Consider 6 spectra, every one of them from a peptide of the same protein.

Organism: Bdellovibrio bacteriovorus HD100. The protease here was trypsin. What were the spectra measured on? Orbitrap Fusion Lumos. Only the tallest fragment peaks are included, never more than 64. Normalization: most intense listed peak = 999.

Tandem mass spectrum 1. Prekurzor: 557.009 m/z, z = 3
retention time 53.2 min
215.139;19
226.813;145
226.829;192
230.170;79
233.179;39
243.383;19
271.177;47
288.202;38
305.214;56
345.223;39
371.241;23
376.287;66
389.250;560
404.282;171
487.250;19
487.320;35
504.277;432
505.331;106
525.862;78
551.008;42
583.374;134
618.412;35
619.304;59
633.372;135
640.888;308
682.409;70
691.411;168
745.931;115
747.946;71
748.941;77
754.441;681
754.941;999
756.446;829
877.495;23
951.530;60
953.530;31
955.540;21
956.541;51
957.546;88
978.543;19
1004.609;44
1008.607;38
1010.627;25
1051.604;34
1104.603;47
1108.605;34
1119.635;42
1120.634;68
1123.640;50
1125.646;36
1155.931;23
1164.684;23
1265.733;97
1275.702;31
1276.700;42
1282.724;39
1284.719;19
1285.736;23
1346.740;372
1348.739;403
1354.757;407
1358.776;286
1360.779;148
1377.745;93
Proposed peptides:
1) [TMTpro]-VTIK[TMTpro]DDTIR 99%
Fragment annotation: y3 = 389.250; y4 = 504.277; b6++ = 640.888; b1 = 404.282; b7++ = 691.411; y8++ = 633.372; b5++ = 583.374; b2 = 505.331; y8 = 1265.733; b4++ = 525.862; b8++ = 747.946; b7-H2O++ = 682.409; a1 = 376.287; y5 = 619.304; whole tag = 305.214; y2-NH3 = 271.177; precursor-H2O+++ = 551.008; y2 = 288.202; b3 = 618.412; b2-H2O = 487.320; y6 = 1051.604; y7 = 1164.684; y3-H2O = 371.241; y4-NH3 = 487.250

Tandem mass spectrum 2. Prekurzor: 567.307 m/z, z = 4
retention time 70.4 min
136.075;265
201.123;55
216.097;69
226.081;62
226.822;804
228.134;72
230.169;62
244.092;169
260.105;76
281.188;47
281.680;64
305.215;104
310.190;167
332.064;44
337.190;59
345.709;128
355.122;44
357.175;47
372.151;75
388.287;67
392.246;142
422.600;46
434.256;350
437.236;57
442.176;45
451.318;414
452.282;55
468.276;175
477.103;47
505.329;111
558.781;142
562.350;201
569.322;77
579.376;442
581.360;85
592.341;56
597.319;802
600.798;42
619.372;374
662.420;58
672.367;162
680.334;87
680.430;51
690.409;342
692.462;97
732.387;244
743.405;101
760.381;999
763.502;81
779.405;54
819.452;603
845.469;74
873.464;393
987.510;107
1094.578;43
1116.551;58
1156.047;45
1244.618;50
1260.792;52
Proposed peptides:
1) [TMTpro]-EYYLNEQMQAIQK[TMTpro] 99%
Fragment annotation: b3 = 760.381; b2 = 597.319; y2 = 579.376; y1 = 451.318; b4 = 873.464; b1 = 434.256; Y immonium = 136.075; a3 = 732.387; y2-NH3 = 562.350; int(NE) = 244.092; b5 = 987.510; whole tag = 305.215; y3 = 692.462; y4 = 763.502; a2 = 569.322; int(QM) = 260.105; int(NEQ) = 372.151; a4 = 845.469; int(LN) = 228.134; int(NE-CO) = 216.097; y2-NH3++ = 281.680; int(NE-H2O) = 226.081; b6 = 1116.551; b7 = 1244.618; int(LNE) = 357.175

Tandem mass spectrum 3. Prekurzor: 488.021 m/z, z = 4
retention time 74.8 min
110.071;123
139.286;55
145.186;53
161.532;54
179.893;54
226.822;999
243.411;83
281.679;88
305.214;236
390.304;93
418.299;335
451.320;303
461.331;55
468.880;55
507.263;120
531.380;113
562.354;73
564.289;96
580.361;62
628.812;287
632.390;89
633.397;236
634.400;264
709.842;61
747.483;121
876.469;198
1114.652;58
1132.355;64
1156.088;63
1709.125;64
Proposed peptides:
1) [TMTpro]-ILDDDHWGLEK[TMTpro] 99%
Fragment annotation: b1 = 418.299; y1 = 451.320; b8++ = 628.812; whole tag = 305.214; b5 = 876.469; H immonium = 110.071; b6++ = 507.263; b2 = 531.380; a1 = 390.304; y2-H2O++ = 281.679; y2-H2O = 562.354; y2 = 580.361; y9++ = 709.842

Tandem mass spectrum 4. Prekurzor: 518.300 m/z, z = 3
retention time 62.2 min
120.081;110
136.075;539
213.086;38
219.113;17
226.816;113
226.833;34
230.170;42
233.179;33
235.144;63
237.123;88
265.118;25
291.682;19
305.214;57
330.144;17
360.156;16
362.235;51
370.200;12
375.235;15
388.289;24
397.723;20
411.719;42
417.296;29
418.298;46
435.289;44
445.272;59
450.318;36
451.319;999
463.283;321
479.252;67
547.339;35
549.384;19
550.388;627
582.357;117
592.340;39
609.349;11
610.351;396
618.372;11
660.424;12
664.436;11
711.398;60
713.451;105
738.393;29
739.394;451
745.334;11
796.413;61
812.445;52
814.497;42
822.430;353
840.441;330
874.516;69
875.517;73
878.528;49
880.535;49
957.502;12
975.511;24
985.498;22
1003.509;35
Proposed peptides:
1) [TMTpro]-GTFETYVK[TMTpro] 99%
Fragment annotation: y1 = 451.319; y2 = 550.388; Y immonium = 136.075; b4 = 739.394; b3 = 610.351; b5-H2O = 822.430; b5 = 840.441; b2 = 463.283; a3 = 582.357; F immonium = 120.081; y3 = 713.451; int(TY-CO) = 237.123; a4 = 711.398; b2-H2O = 445.272; whole tag = 305.214; a5 = 812.445; b1 = 362.235; a2 = 435.289; y4 = 814.497; b3-H2O = 592.340; b6 = 1003.509; int(TY) = 265.118; a6 = 975.511; b6-H2O = 985.498

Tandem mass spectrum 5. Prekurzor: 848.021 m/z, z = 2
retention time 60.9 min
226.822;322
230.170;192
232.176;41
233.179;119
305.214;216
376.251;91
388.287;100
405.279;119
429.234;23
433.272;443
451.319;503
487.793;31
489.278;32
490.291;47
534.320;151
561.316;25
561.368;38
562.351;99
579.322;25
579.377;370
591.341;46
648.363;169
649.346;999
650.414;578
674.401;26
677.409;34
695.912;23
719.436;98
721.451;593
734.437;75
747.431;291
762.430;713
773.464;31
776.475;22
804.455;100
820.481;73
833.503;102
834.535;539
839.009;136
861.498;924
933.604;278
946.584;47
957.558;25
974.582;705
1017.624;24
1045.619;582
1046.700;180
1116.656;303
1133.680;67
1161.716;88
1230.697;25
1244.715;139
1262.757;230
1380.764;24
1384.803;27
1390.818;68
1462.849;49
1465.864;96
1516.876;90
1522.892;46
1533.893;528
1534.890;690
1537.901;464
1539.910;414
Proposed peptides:
1) [TMTpro]-QTDIVLAAQK[TMTpro] 99%
Fragment annotation: b3 = 649.346; b5 = 861.498; b4 = 762.430; b6 = 974.582; y4 = 721.451; b7 = 1045.619; y3 = 650.414; y5 = 834.535; y1 = 451.319; b1 = 433.272; y2 = 579.377; b8 = 1116.656; y6 = 933.604; y9 = 1262.757; whole tag = 305.214; b2 = 534.320; b9 = 1244.715; precursor-H2O++ = 839.009; a1 = 405.279; a5 = 833.503; y2-NH3 = 562.351; y8 = 1161.716; a4 = 734.437; a6 = 946.584; y2-H2O = 561.368; b6-NH3 = 957.558; a7 = 1017.624; int(TDIV) = 429.234

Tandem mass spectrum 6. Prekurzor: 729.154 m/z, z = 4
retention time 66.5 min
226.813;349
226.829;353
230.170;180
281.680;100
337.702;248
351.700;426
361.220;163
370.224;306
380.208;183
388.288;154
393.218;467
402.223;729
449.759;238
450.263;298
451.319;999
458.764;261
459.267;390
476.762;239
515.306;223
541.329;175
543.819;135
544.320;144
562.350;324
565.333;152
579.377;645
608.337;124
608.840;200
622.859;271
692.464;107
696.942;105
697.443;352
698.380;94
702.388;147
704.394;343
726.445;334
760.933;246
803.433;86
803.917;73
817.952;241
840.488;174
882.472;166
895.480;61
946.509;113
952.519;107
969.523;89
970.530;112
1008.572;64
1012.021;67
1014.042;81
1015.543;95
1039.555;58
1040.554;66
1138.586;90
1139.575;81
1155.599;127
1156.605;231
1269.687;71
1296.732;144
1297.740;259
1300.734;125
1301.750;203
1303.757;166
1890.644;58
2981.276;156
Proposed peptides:
1) [TMTpro]-SQK[TMTpro]EYYLNEQMQAIQK[TMTpro] 99%
Fragment annotation: y1 = 451.319; y2 = 579.377; b6++ = 704.394; y2-NH3 = 562.350; b5++ = 622.859; b7++ = 760.933; b8++ = 817.952; b4++ = 541.329; b9++ = 882.472; b10++ = 946.509; y3 = 692.464; y2-NH3++ = 281.680; b11++ = 1012.021
Looks chimeric with: [TMTpro]-M[Oxidation]IHTLLGEENFQK[TMTpro] (3+), giving b2 = 565.333; b3 = 702.388; y3 = 726.445; y4 = 840.488; y7 = 1155.599

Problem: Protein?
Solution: Lon protease (lon, Q6MH16).

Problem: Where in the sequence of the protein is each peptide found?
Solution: QTDIVLAAQK (45-54), GTFETYVK (134-141), SQKEYYLNEQMQAIQK (222-237), EYYLNEQMQAIQK (225-237), ILDDDHWGLEK (317-327), VTIKDDTIR (520-528).

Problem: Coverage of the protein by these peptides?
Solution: 6%, that is 54 of 831 residues.